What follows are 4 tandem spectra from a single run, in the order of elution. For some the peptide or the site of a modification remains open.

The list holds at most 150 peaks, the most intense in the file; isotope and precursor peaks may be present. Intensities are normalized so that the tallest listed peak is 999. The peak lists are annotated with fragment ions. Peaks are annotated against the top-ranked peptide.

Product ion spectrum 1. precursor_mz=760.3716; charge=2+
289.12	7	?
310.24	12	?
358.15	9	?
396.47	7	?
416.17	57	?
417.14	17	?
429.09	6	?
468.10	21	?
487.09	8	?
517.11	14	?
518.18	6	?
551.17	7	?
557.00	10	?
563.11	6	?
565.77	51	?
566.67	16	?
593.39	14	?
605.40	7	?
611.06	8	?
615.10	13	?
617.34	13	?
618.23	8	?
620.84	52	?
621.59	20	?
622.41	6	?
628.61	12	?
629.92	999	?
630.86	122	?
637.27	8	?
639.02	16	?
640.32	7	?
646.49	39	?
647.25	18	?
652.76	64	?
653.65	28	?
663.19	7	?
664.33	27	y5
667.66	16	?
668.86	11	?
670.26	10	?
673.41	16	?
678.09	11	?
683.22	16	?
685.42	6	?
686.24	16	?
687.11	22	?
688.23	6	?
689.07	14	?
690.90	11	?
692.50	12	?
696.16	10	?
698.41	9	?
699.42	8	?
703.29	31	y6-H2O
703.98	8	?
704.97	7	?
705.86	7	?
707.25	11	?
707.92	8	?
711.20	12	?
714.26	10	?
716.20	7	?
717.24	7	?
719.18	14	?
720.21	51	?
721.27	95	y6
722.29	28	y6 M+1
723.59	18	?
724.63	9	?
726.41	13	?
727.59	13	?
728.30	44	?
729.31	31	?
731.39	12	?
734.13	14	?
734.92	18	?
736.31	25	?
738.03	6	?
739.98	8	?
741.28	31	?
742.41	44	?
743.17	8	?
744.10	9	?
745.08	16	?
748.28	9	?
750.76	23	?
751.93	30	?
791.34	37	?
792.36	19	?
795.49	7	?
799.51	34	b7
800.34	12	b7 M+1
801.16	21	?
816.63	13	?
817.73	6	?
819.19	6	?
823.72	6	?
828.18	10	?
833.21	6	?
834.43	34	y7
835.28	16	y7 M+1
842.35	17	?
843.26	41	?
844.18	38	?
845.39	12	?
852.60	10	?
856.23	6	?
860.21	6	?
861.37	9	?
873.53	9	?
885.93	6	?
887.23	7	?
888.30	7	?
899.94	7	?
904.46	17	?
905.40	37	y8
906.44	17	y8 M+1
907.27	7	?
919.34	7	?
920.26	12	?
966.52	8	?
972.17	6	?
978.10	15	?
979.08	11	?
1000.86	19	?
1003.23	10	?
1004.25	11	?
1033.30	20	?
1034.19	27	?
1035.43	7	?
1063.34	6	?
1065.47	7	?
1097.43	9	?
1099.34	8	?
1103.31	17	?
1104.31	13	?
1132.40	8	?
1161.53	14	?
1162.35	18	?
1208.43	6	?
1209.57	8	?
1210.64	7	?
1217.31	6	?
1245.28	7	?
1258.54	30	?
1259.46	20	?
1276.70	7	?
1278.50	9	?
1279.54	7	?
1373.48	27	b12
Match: IEDEQALGM[Oxidation]Q[Deamidated]LQK (confidence 50%); else IEDEQALGM[Oxidation]QLQ[Deamidated]K (confidence 45%)
The site of the modification is ambiguous.
Neutral mass: 1518.729 Da

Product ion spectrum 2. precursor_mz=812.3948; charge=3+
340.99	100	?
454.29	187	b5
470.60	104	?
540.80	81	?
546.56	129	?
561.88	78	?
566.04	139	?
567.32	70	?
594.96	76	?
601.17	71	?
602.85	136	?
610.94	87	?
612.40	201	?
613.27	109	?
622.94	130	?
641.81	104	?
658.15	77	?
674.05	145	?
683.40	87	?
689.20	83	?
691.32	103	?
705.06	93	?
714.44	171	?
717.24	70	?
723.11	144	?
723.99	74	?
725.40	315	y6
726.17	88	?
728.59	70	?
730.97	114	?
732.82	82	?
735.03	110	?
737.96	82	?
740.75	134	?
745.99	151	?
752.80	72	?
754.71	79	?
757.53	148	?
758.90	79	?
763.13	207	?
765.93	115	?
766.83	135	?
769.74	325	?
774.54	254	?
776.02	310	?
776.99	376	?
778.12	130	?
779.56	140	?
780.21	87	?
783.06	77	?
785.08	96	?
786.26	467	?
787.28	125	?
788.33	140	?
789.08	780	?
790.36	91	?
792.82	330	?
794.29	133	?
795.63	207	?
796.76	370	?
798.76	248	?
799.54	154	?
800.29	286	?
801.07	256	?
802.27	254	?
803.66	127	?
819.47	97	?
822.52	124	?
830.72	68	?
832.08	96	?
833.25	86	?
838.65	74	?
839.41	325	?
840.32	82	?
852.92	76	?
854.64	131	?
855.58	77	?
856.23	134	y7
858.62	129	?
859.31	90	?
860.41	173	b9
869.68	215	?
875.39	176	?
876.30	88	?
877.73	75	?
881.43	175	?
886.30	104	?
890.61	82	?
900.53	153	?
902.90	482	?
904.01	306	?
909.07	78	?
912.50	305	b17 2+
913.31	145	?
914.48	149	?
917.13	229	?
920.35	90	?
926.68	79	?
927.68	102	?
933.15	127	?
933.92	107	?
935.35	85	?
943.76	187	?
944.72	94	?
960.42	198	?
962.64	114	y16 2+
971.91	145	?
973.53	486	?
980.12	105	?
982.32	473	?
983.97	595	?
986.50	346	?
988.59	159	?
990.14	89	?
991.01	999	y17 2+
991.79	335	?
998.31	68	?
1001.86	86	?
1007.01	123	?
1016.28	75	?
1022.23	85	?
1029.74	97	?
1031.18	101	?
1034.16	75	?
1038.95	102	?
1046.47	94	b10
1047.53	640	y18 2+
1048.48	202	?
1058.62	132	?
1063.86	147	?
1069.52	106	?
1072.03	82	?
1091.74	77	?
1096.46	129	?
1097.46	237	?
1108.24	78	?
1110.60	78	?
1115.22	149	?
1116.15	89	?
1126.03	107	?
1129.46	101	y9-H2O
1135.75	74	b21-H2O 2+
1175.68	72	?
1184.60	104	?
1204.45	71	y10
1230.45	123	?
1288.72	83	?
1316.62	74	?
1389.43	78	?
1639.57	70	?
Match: GALVLGYEGWLAGYQMNFETSK selected as M+1 (confidence 80%); else GALVLGYEGWLAGYQM[Oxidation]NFETAK selected as M+1 (confidence 5%); else none of these (confidence 15%)
Neutral mass: 2434.163 Da (M+1 peak)

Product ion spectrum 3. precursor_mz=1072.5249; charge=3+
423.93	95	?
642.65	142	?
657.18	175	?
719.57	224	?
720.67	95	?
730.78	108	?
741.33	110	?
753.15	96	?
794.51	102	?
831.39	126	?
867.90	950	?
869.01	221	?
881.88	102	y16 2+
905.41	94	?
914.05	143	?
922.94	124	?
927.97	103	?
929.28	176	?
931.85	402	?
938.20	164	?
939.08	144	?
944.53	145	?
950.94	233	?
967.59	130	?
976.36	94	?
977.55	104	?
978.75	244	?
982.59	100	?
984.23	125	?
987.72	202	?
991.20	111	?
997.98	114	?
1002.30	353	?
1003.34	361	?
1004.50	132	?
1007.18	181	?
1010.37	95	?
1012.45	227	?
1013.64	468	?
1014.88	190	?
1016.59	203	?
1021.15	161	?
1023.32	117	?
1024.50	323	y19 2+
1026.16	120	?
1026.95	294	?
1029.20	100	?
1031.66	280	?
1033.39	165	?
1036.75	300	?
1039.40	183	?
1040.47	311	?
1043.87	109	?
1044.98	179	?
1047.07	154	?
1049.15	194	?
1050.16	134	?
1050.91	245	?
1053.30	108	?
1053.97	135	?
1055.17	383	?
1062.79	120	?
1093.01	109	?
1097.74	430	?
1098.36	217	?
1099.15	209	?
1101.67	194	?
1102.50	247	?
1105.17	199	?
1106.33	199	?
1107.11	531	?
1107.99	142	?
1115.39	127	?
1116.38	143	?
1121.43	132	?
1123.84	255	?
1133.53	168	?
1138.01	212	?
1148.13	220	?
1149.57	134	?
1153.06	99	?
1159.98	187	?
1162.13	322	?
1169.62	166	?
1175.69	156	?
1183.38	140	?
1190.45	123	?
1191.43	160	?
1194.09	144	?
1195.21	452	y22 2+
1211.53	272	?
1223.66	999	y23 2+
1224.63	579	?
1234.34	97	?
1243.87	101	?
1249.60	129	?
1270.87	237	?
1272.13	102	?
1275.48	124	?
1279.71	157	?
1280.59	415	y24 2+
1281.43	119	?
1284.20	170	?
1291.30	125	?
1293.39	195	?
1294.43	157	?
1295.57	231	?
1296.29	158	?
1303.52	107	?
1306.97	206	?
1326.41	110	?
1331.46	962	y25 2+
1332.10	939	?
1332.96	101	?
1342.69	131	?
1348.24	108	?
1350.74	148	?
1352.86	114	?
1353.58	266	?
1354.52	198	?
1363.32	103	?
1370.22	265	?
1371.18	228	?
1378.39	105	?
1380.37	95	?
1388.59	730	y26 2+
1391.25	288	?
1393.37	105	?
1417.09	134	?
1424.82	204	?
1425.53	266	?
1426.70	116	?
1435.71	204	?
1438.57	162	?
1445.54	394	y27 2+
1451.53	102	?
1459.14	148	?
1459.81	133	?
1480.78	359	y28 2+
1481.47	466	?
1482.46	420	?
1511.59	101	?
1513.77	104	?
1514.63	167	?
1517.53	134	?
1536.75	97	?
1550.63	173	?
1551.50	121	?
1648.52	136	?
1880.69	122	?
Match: AAIANLCIGDLITAIDGEDTSSMTHLEAQNK (confidence 90%)
Error: +1.3 ppm | Neutral mass: 3214.553 Da

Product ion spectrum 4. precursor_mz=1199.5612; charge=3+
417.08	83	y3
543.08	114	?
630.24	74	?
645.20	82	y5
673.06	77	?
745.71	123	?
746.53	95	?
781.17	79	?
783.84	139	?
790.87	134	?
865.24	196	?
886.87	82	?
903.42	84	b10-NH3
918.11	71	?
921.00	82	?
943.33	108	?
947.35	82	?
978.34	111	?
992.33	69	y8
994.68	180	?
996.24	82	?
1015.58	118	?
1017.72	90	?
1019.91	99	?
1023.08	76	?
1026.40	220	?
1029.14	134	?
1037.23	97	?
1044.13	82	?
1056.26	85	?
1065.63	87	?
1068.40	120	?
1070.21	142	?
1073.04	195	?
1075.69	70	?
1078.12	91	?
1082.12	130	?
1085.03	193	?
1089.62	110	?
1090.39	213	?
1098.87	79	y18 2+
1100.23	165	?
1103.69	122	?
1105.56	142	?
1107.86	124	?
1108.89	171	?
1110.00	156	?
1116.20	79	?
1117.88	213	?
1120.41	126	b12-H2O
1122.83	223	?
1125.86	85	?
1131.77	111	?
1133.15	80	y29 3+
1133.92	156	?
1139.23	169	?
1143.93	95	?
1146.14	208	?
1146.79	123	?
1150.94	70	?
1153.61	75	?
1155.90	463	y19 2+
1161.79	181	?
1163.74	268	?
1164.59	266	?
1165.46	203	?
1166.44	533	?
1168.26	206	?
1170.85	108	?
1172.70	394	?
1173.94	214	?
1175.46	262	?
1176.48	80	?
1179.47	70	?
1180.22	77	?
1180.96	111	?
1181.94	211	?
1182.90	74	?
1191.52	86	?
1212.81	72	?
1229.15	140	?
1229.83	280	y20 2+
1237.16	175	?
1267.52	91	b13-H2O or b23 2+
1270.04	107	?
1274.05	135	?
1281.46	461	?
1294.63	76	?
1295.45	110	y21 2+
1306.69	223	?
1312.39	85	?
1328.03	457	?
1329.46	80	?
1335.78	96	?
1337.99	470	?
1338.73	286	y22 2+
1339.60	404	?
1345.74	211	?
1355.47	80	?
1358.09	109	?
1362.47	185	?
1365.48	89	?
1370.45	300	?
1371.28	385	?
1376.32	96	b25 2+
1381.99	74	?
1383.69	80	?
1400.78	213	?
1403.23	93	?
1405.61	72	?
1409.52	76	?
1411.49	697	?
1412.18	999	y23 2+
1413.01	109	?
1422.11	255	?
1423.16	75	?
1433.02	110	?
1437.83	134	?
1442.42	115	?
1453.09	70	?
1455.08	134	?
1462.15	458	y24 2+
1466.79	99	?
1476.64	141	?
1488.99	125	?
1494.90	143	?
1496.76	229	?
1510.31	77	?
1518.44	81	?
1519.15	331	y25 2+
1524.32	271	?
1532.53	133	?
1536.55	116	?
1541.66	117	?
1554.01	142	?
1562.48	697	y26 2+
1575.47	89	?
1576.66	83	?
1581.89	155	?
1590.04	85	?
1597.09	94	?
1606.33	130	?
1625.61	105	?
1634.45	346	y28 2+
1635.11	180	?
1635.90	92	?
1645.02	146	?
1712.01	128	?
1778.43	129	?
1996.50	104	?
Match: AGAEGSSNVFSMFDQ[Deamidated]TQIQEFKEAFTVIDQNR selected as M+1 (confidence 40%); else AGAEGSSN[Deamidated]VFSMFDQTQIQEFKEAFTVIDQNR selected as M+1 (confidence 5%); else none of these (confidence 55%)
Neutral mass: 3595.662 Da (M+1 peak)

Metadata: The digestion used trypsin. Spectra were acquired by CID fragmentation. Fragments were measured at unit resolution, so match them within 0.5 m/z.